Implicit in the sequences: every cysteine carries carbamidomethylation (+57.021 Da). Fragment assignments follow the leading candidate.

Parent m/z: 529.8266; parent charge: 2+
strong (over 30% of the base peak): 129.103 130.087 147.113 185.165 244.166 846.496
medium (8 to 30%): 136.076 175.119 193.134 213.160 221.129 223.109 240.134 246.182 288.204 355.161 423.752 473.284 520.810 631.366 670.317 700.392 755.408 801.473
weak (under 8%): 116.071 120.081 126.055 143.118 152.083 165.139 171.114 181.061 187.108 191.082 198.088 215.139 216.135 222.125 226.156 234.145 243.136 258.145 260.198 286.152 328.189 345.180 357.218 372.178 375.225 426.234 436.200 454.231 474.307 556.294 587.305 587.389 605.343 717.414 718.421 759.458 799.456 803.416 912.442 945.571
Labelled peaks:
mz,ion
147.113,y1 +K
260.198,y2 +L
631.366,y5 +EEL
759.458,y6 +K
846.496,y7 +S
423.752,y7++
945.571,y8 +V
473.284,y8++
213.160,b2 +LV
799.456,b7
129.103,y1-H2O
130.087,y1-NH3
185.165,a2
345.180,internal SKE
372.178,internal EEL
Rank 1: LVSKEELLK
Confidence: 0.99
PTMs: none
Formula: C48H87N11O15
Precursor mass error: +0.3 ppm
Backbone bonds with an ion: 6 of 8
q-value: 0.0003

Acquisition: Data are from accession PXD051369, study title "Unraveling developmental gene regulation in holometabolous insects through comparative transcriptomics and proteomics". The sample was prepared from Bombyx mori. Sample details: material: whole animal; time: pupa, day 3 post-pupation; stage: pupa. The sample was digested using trypsin. Acquisition details: instrument Orbitrap Exploris 480, fragmentation HCD.